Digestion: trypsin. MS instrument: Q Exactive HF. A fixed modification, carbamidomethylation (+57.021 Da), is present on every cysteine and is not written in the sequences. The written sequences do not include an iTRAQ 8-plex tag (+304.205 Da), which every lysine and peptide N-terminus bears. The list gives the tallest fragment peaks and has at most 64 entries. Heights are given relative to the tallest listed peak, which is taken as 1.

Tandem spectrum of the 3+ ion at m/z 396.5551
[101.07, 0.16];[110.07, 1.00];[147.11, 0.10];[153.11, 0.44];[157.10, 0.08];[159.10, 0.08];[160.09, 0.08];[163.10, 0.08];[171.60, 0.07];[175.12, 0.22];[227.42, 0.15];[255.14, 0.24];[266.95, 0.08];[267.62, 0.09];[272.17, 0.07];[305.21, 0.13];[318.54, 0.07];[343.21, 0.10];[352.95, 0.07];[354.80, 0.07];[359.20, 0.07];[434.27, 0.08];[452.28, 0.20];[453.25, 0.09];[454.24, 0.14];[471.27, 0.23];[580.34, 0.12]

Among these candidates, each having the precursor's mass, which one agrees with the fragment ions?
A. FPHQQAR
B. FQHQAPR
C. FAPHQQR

B
Matched b and y fragment ions: 2 for A, 7 for B and 2 for C.

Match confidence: near certain
Interpreted peaks: 175.12 = y1, 272.17 = y2, 343.21 = y3, 471.27 = y4, 452.28 = b1, 580.34 = b2, 359.20 = b3 2+, 255.14 = y2-NH3, 454.24 = y4-NH3, 101.07 = Imm-Q, 110.07 = Imm-H